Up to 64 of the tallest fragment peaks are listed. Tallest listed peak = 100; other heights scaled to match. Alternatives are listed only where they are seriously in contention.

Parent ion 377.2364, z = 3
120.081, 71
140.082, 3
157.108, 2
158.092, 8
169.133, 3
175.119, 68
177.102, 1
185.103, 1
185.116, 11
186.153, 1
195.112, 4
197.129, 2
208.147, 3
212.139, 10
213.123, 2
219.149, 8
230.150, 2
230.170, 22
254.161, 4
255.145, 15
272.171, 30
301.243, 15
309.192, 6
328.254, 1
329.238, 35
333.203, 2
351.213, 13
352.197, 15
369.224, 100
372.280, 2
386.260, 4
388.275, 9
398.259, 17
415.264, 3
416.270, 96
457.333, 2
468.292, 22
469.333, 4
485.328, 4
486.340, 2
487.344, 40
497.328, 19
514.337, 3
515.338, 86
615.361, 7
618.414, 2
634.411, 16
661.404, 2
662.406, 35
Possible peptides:
- [TMT6plex]-VSVFVPPR (confidence 0.99)
Formula: C51[13C]4H89N12[15N]O12
Backbone bonds with an ion: 7 of 7
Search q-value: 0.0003
Neutral mass: 1128.687 Da
Order not shown by the fragments: none
Peak labels: 120.081 Imm-F, 157.108 y1-H2O, 158.092 y1-NH3, 169.133 internal VP-CO, 175.119 y1, 185.116 y3++, 195.112 internal PP, 197.129 internal VP, 230.170 whole tag, 254.161 y2-H2O, 255.145 y2-NH3, 272.171 y2, 301.243 a1, 329.238 b1, 351.213 y3-H2O, 352.197 y3-NH3, 369.224 y3, 388.275 a2, 398.259 b2-H2O, 416.270 b2, 468.292 y4, 487.344 a3, 497.328 b3-H2O, 515.338 b3, 615.361 y5, 634.411 a4, 662.406 b4

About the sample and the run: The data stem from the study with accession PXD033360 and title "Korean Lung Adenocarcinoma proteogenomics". Sample origin: Homo sapiens. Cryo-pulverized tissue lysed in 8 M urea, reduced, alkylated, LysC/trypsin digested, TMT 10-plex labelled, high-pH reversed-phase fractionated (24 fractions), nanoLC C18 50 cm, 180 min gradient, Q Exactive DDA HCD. Sample details: material: lung tissue; clinical group: never-smoker lung adenocarcinoma without EGFR or ALK alteration; extract: tryptic peptides, high-pH reversed-phase fraction, global proteome; fraction: 21. The proteins underwent trypsin digestion. Instrument: Q Exactive; fragmentation: HCD.